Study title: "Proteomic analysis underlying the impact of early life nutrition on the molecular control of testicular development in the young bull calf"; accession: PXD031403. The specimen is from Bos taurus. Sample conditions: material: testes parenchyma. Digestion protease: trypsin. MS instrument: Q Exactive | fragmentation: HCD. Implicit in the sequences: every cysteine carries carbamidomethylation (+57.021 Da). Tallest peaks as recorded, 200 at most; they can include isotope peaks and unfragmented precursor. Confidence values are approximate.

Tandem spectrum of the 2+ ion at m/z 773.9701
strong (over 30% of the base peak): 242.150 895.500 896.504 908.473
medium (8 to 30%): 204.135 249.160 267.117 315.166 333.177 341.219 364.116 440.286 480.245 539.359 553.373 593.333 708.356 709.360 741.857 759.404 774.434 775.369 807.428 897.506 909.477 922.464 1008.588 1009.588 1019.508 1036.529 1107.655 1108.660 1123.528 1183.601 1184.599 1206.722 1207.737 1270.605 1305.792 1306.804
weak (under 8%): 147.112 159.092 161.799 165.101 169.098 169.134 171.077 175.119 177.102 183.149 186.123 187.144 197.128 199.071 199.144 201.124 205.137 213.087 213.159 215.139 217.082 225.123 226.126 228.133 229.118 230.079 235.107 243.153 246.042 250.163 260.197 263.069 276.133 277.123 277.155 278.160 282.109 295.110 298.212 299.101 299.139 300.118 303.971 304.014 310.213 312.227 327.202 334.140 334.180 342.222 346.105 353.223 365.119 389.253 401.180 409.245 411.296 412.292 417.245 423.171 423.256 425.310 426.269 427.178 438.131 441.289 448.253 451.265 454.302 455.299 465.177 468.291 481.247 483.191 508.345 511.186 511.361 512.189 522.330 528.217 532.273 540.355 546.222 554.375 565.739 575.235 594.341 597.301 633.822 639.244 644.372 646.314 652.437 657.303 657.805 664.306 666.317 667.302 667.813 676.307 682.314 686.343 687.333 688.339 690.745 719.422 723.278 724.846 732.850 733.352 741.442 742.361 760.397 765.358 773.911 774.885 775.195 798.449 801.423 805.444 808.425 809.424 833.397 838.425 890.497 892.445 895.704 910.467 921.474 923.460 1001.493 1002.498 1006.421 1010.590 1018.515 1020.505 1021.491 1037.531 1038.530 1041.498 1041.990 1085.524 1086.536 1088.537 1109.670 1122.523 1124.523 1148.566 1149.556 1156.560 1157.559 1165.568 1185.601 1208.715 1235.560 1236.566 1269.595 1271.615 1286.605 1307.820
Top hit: IQVVVLPGATTPPVR - very high, 99%
Mods: none
Calculated monoisotopic mass: 1545.9243 Da
Backbone bonds with an ion: 8 of 14
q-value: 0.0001
Matched peaks:
175.119 → y1
468.291 → y4
798.449 → y8
895.500 → y9
448.253 → y9²⁺
1008.588 → y10
1107.655 → y11
1206.722 → y12
1305.792 → y13
242.150 → b2
341.219 → b3
440.286 → b4
539.359 → b5
652.437 → b6
451.265 → y4-NH3
225.123 → b2-NH3
522.330 → b5-NH3
412.292 → a4
511.361 → a5
298.212 → int VVV
310.213 → int VLP
312.227 → int VVL
327.202 → int QVV
411.296 → int VVVL
426.269 → int QVVV
226.126 → b2-NH3+i
243.153 → b2+i
342.222 → b3+i
441.289 → b4+i
896.504 → y9+i
897.506 → y9+2i
1009.588 → y10+i
1010.590 → y10+2i
1108.660 → y11+i
1109.670 → y11+2i
1306.804 → y13+i
Probable co-eluting peptide: TDM[Oxidation]FQTVDLFEGK, charge 2, m/z 773.86; its peaks: y1 147.112, y2 204.135, b2 217.082, y3 333.177, b3 364.116, y4 480.245, b4 511.186, y5 593.333, b5 639.244, y6 708.356, y7 807.428, y8 908.473, y9 1036.529, y10 1183.601